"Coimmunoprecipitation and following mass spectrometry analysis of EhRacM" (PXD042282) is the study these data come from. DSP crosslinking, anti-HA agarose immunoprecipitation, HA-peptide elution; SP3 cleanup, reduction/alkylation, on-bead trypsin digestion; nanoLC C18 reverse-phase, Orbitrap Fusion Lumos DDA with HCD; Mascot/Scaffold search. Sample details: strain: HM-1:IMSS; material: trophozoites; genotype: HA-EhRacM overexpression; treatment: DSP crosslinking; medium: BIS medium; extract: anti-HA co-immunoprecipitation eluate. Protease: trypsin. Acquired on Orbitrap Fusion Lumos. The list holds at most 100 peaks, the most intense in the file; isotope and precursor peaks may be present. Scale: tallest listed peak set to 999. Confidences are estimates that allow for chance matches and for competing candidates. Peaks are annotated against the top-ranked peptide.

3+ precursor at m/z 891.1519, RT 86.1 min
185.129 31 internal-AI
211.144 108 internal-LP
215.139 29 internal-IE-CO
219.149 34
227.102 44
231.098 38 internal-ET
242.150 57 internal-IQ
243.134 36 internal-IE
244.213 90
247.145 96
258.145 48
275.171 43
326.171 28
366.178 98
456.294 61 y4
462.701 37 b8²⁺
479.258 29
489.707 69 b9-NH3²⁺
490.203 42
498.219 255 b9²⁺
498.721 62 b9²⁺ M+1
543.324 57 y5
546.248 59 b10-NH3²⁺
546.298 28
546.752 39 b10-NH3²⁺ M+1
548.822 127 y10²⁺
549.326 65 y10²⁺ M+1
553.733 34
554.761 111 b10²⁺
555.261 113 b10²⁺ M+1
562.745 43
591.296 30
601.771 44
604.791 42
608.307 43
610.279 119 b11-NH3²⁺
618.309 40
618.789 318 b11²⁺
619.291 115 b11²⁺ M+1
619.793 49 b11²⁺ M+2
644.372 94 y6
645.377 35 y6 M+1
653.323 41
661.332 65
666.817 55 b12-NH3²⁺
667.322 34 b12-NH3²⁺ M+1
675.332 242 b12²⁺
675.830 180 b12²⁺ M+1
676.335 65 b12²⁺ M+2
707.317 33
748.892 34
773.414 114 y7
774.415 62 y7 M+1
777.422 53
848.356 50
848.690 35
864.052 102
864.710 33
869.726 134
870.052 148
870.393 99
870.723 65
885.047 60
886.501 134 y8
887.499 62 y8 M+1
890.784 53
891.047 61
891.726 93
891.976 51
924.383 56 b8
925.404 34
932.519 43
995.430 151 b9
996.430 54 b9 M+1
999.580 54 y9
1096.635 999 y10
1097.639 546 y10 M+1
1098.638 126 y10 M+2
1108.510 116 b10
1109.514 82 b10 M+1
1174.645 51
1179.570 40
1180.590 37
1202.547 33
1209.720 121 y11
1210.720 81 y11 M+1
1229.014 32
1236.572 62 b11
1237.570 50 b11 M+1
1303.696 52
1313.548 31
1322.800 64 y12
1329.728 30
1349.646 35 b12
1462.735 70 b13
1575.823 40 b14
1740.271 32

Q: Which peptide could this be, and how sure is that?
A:
  NSSNHQQQAIQLLLPLIETSPIAR [90%]

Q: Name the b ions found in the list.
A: b8, b9, b10, b11, b12, b13 and b14.